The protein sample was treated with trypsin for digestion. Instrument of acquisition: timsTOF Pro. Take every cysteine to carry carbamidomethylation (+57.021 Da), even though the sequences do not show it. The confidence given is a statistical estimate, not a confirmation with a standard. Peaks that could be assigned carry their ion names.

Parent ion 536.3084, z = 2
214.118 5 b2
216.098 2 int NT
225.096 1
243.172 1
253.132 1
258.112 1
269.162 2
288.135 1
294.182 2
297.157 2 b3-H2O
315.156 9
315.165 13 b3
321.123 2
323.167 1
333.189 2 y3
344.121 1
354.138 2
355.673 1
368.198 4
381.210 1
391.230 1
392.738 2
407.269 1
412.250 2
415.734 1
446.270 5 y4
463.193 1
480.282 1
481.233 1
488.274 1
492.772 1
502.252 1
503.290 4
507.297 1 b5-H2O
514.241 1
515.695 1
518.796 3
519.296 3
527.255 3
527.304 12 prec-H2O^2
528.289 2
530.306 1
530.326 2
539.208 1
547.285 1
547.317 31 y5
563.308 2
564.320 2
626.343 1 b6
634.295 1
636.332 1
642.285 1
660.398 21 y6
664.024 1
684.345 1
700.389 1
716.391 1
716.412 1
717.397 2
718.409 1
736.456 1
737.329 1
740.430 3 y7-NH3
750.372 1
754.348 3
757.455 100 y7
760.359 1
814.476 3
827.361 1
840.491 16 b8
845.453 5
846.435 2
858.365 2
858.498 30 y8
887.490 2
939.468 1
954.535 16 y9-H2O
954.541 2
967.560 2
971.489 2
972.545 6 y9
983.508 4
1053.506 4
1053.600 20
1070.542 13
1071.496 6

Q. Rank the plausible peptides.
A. VNTPITITGR
How sure: very strong